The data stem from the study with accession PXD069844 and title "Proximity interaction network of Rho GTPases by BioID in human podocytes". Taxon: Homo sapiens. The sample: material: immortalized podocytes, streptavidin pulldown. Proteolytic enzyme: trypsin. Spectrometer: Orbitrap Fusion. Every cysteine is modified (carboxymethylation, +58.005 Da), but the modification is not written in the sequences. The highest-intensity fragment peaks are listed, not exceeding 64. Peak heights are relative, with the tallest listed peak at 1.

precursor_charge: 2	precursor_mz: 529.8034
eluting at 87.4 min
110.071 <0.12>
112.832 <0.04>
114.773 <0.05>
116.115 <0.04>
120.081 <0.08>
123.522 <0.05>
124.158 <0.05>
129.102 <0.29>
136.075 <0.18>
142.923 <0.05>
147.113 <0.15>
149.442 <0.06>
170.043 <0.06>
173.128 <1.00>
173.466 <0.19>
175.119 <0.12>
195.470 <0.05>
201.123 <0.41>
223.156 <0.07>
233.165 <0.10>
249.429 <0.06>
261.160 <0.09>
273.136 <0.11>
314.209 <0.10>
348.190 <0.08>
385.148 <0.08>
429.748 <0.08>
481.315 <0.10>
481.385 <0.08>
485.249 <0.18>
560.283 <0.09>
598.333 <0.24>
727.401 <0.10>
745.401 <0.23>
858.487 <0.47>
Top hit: TVLFLHSNK [very high, 99%]
Error: +0.2 ppm | Intensity explained: 67% | Cleavages seen: 7 of 8 | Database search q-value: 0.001 | Protein: Erbin (ERBIN, Q96RT1) | Neutral mass: 1057.592 Da | Termini: one end was not made by the enzyme
Fragment assignments: {"110.071": "imm H", "120.081": "imm F", "129.102": "y1-H2O", "147.113": "y1", "173.128": "a2", "201.123": "b2", "261.160": "y2", "314.209": "b3", "348.190": "y3", "429.748": "y7^2", "485.249": "y4", "598.333": "y5", "745.401": "y6", "858.487": "y7"}